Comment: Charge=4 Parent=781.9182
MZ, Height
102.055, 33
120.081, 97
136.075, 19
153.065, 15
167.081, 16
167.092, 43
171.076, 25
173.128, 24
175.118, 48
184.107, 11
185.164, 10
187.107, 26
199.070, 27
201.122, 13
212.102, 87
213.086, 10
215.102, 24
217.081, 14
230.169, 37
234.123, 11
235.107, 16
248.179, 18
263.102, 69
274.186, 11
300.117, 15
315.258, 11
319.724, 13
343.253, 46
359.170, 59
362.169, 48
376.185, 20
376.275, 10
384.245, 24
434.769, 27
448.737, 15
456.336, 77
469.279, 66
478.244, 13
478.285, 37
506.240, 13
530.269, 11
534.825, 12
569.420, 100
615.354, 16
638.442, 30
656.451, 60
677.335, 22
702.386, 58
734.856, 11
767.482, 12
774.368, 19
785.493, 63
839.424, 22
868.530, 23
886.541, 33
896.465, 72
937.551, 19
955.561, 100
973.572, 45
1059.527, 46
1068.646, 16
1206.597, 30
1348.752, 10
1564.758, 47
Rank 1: (tmt)-LILSETSIFDVLPNFFYH(cam)SNQVVR (90%)
Precursor error: -5.1 ppm; Cleavages seen: 18 of 23; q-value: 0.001; From protein: Acetyl-CoA carboxylase 1 (Acaca, Q5SWU9); Position in protein: 1122-1145; Neutral mass: 3123.644 Da; Order not fixed by the main ion series: I8-D10, P13-N14, N20-V22
Annotation:
175.118,y1
274.186,y2
615.354,y5
702.386,y6
896.465,y7
448.737,y7++
1059.527,y8
530.269,y8++
1206.597,y9
677.335,y10++
1564.758,y12
839.424,y13++
343.253,b1
456.336,b2
569.420,b3
656.451,b4
785.493,b5
886.541,b6
973.572,b7
1348.752,b10
774.368,y12-NH3++
638.442,b4-H2O
767.482,b5-H2O
868.530,b6-H2O
955.561,b7-H2O
1068.646,b8-H2O
315.258,a1
173.128,internal-LS-CO
184.107,internal-PN-CO
187.107,internal-DV-CO
199.070,internal-SE-H2O
201.122,internal-LS
212.102,internal-PN
215.102,internal-DV
217.081,internal-SE
235.107,internal-FD-CO
263.102,internal-FD
359.170,internal-PNF
362.169,internal-FDV
376.185,internal-IFD
506.240,internal-PNFF
102.055,imm. E
120.081,imm. F
136.075,imm. Y
230.169,tag ion

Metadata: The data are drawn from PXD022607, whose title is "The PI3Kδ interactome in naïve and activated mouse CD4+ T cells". Sample source (organism): Mus musculus. The sample: material: CD4+ T cell blasts; extract: streptavidin affinity purification; mixed: p110δ-AviTag vs control pull-down, unstimulated vs TCR-stimulated. Digestion enzyme: trypsin. How were the spectra acquired? On Q Exactive Plus, using HCD.